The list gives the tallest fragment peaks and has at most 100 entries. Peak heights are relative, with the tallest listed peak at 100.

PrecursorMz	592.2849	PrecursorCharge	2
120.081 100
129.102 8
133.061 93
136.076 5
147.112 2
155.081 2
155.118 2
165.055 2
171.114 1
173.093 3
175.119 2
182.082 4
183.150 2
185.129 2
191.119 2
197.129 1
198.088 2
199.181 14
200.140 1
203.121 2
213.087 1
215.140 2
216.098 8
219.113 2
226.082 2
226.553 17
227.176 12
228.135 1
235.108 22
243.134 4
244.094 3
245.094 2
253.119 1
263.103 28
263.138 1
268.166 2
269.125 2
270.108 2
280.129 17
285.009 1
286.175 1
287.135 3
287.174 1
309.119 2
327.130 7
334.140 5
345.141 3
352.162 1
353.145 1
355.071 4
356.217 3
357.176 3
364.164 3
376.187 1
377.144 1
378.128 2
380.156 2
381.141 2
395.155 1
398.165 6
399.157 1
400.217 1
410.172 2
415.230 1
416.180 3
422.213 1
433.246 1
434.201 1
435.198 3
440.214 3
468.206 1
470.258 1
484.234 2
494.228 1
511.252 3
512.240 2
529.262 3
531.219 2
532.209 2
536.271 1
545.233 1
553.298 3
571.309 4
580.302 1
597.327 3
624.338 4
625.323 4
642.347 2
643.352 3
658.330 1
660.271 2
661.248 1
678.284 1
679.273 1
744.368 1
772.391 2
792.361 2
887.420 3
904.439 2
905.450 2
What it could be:
* LLENTAFDFN [99%]
Modifications: none | Chemical formula: C54H78N12O18 | Theoretical neutral mass: 1182.5557 Da | Backbone bonds with an ion: 8 of 9 | Protein: Fervidolysin (fls, Q93LQ6) | Residues: 437-446 | Taxon: Fervidobacterium pennivorans | Order not shown by the fragments: none
Peak assignments: 120.081 [imm. F], 133.061 [y1], 155.081 [internal-TA-H2O], 173.093 [internal-TA], 191.119 [internal-AF-CO], 198.088 [internal-NT-H2O], 199.181 [a2], 215.140 [internal-LE-CO], 216.098 [internal-NT], 219.113 [internal-AF], 226.082 [internal-EN-H2O], 227.176 [b2], 243.134 [internal-LE], 244.094 [internal-EN], 263.103 [y2-NH3], 269.125 [internal-NTA-H2O], 280.129 [y2], 287.135 [internal-NTA], 327.130 [internal-ENT-H2O], 334.140 [internal-AFD], 345.141 [internal-ENT], 356.217 [b3], 357.176 [internal-LEN], 377.144 [y3-H2O], 378.128 [y3-NH3], 395.155 [y3], 410.172 [internal-FDF], 416.180 [internal-ENTA], 434.201 [internal-NTAF], 470.258 [b4], 553.298 [b5-H2O], 571.309 [b5], 624.338 [b6-H2O], 625.323 [b6-NH3], 642.347 [b6], 772.391 [b7-NH3], 887.420 [b8-NH3], 904.439 [b8], 905.450 [b8 isotope]

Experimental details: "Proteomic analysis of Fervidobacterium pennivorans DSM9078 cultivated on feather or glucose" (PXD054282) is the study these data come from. The sample was prepared from Fervidobacterium pennivorans DSM 9078. Recorded for this sample: strain: DSM 9078; genome: CP003260. Peptides were generated by digestion with trypsin. MS instrument: Orbitrap Exploris 480.